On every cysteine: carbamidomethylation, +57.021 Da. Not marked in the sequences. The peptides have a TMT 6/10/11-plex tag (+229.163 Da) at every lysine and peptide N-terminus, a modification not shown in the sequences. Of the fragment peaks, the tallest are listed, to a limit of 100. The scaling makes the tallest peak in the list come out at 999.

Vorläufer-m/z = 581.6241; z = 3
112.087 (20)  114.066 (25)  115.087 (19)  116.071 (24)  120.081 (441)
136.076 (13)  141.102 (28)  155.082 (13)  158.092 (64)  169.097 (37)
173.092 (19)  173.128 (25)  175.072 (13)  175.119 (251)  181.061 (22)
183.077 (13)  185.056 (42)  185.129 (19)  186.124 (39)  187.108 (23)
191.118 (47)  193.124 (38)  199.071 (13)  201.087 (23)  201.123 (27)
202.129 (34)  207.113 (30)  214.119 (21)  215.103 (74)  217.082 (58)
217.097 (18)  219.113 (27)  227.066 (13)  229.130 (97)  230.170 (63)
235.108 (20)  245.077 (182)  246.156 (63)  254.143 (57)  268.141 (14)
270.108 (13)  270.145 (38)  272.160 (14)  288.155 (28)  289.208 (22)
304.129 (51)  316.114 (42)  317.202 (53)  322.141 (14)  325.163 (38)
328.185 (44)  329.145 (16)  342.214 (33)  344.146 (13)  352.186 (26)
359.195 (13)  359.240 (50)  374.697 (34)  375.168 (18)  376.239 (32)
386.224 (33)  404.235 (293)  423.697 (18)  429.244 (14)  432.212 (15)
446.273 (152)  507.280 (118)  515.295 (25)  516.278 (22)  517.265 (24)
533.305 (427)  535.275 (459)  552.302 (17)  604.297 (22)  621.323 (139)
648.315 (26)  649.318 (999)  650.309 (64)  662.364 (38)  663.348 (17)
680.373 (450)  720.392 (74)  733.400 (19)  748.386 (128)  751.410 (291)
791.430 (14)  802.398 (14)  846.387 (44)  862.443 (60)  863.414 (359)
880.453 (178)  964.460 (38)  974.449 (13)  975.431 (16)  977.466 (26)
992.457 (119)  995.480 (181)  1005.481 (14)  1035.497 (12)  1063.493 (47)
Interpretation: SSMNVDEAFSSLAR
Conf.: almost certain
Mods: only the fixed ones
Intensity explained: 90%
Bonds covered: 13 of 13
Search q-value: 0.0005
Protein match: Ras-related protein Rab-13 (RAB13, P51153)
Location: 154-167
Protein's organism: Homo sapiens
Measured neutral mass: 1741.850 Da
Residues the ladder does not order: none
Fragment matches: imm R-NH3 = 112.087; imm F = 120.081; y1-NH3 = 158.092; EA-CO internal = 173.092; SL-CO internal = 173.128; SS internal = 175.072; y1 = 175.119; EA-H2O internal = 183.077; LA internal = 185.129; NV-CO internal = 186.124; VD-CO internal = 187.108; AF-CO internal = 191.118; EA internal = 201.087; SL internal = 201.123; FS-CO internal = 207.113; NV internal = 214.119; VD internal = 215.103; DE-CO internal = 217.082; FS-H2O internal = 217.097; AF internal = 219.113; DE-H2O internal = 227.066; y2-NH3 = 229.130; whole tag = 230.170; FS internal = 235.108; DE internal = 245.077; y2 = 246.156; SSL-H2O internal = 270.145; SLA internal = 272.160; SSL internal = 288.155; a1 = 289.208; FSS-H2O internal = 304.129; DEA internal = 316.114; b1 = 317.202; FSS internal = 322.141; NVD internal = 329.145; y3-NH3 = 342.214; VDE internal = 344.146; SSLA internal = 359.195; y3 = 359.240; a2 = 376.239; b2-H2O = 386.224; b2 = 404.235; y4-NH3 = 429.244; y4 = 446.273; a3 = 507.280; y5-H2O = 515.295; y5-NH3 = 516.278; b3-H2O = 517.265; y5 = 533.305; b3 = 535.275; a4 = 621.323; b4 = 649.318; y6-H2O = 662.364; y6-NH3 = 663.348; y6 = 680.373; a5 = 720.392; y7-H2O = 733.400; b5 = 748.386; y7 = 751.410; b6-NH3 = 846.387; y8-H2O = 862.443; b6 = 863.414; y8 = 880.453; a7 = 964.460; b7-H2O = 974.449; b7-NH3 = 975.431; y9-H2O = 977.466; b7 = 992.457; y9 = 995.480; a8 = 1035.497; b8 = 1063.493

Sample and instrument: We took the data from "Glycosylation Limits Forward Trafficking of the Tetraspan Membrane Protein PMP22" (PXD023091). Sample organism: Homo sapiens. Recorded for this sample: strain: HEK293; material: cell lysate; treatment: anti-myc co-immunoprecipitation (PMP22 bait); extract: anti-myc immunoprecipitate; method: TMT 6-plex, MudPIT LC-MS/MS. The digesting enzyme was trypsin. Tandem mass spectra were obtained by HCD.